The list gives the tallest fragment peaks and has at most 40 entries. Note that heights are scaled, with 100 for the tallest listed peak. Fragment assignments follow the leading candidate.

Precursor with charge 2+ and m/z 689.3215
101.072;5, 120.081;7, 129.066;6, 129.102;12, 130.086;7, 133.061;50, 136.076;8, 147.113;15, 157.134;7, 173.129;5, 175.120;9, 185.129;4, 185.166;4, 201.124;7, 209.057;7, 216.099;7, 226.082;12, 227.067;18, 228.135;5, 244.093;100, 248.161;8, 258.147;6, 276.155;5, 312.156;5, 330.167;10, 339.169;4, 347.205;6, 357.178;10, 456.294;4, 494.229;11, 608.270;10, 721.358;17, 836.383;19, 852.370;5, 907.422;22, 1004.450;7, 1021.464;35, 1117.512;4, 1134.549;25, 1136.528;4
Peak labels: 147.113 = y1, 276.155 = y2, 494.229 = y4, 608.270 = y5, 721.358 = y6, 836.383 = y7, 907.422 = y8, 1021.464 = y9, 1134.549 = y10, 244.093 = b2, 357.178 = b3, 129.102 = y1-18, 130.086 = y1-17, 258.147 = y2-18, 1117.512 = y10-17, 226.082 = b2-18, 227.067 = b2-17, 339.169 = b3-18, 216.099 = a2, 228.135 = internal LN, 101.072 = Q immonium
Putative peptide: DQLNADLNSMEK
Chance of being right: 99%
Elemental formula: C55H92N16O23S
Monoisotopic mass: 1376.6242 Da
Error: +3.1 ppm
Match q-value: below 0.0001
Observed mass: 1376.628 Da
Order taken from the database: D1-Q2, S9-M10

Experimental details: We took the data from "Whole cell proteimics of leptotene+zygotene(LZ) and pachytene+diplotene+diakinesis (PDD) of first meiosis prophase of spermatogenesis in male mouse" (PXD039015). Organism of origin: Mus musculus. Peptides were generated by digestion with trypsin. The instrument was Q Exactive Plus, and the fragmentation method was HCD.